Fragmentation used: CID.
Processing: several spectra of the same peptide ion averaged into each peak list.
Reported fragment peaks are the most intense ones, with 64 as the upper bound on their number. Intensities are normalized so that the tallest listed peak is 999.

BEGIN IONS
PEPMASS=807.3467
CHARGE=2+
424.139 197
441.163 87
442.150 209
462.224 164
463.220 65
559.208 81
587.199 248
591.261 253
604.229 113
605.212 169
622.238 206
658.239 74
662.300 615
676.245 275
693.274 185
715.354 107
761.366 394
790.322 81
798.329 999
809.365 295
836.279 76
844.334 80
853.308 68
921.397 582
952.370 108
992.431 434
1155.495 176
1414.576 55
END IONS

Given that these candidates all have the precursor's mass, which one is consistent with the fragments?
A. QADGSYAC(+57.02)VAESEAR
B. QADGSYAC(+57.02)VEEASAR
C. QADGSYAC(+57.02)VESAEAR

The answer is A.

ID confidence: firm
Assignments: b5-H2O at 441.16; b5-NH3 at 442.15; y4 at 462.22; y4 isotope at 463.22; y5 at 591.26; b6-H2O at 604.23; b6-NH3 at 605.21; b6 at 622.24; y6 at 662.30; b7-NH3 at 676.25; b7 at 693.27; y7 at 761.37; prec-H2O++ at 798.33; b8-NH3 at 836.28; b8 at 853.31; y8 at 921.40; b9 at 952.37; y9 at 992.43; y10 at 1155.50; y13 at 1414.58